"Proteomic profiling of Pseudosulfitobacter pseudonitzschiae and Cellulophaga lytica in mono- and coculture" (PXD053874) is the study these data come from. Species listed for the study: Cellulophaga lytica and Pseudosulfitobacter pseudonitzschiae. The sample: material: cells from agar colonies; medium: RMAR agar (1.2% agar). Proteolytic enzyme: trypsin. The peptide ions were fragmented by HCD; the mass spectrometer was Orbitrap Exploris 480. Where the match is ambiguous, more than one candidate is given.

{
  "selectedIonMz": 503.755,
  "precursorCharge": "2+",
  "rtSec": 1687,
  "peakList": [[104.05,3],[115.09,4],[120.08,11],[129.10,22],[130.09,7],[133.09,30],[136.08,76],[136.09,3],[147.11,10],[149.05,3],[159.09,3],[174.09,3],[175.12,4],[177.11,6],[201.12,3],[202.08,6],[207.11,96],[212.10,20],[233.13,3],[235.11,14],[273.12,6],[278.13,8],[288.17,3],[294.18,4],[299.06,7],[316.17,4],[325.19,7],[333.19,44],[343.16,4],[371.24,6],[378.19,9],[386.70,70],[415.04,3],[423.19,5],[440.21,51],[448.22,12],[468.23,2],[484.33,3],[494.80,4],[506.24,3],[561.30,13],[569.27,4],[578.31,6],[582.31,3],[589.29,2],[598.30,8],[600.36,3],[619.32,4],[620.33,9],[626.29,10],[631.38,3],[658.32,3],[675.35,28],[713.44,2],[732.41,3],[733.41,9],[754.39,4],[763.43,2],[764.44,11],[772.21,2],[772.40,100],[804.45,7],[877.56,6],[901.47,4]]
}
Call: AYPNIDWK
Assignment confidence: 0.99
Mods: none
Formula: C48H67N11O13
Matched intensity: 74%
Species: Cellulophaga lytica
Observed mass: 1005.495 Da
Specificity: one end was not made by the enzyme
Residues whose order the peaks leave open: none
Assigned peaks: 129.10 is y1-H2O, 130.09 is y1-NH3, 136.08 is immonium Y, 147.11 is y1, 159.09 is immonium W, 207.11 is a2, 212.10 is PN internal, 235.11 is b2, 316.17 is y2-NH3, 325.19 is PNI internal, 333.19 is y2, 343.16 is NID internal, 378.19 is y6-NH3++, 386.70 is y6++, 440.21 is PNID internal, 448.22 is y3, 468.23 is y7++, 561.30 is y4, 626.29 is PNIDW internal, 658.32 is y5-NH3, 675.35 is y5, 754.39 is y6-H2O, 772.40 is y6